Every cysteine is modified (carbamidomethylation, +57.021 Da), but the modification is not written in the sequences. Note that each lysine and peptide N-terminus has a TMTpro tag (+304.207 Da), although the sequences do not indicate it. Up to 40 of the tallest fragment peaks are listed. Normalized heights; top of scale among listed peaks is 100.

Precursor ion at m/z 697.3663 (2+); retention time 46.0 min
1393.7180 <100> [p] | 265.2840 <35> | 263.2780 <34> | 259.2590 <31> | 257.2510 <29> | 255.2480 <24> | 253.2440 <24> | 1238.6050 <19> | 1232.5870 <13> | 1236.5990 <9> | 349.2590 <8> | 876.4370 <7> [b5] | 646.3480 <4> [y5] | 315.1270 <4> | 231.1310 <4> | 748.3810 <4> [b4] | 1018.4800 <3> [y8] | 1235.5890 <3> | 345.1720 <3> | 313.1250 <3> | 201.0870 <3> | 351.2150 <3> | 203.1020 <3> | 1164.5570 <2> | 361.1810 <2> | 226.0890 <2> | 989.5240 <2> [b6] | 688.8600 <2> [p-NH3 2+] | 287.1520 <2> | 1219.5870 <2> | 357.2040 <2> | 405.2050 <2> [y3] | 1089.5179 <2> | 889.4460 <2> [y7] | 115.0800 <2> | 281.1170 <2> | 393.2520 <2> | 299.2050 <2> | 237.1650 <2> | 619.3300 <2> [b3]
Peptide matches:
* AENEQLTER, probable
Molecular formula: C51[13C]7H97N15[15N]2O22
Calculated monoisotopic mass: 1392.7170 Da
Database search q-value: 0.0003
Measured neutral mass: 1392.718 Da

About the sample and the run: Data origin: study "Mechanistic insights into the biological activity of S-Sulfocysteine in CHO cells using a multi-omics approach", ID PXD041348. organism=Cricetulus griseus. The sample: run type: fraction series; strain: CHO-K1 GS; material: cells; extract: tryptic peptides, high pH reversed-phase fraction; fraction: fraction 1. Digestion protease: trypsin. Spectra were acquired on timsTOF Pro.